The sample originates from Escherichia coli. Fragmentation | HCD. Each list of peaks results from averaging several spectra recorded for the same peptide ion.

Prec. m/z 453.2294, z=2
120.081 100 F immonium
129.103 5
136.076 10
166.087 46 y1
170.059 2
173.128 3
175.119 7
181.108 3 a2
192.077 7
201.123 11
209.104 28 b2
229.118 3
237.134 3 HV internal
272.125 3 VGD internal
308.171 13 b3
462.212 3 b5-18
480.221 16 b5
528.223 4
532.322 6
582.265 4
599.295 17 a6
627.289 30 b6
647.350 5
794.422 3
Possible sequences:
1. AHVGDFIF, very strong
Mods: none | Chemical formula: C44H60N10O11 | Monoisotopic mass: 904.4443 Da | Intensity explained: 79% | From protein: Beta sliding clamp (dnaN, P0A988) | Position in protein: 225-232 | Species: Escherichia coli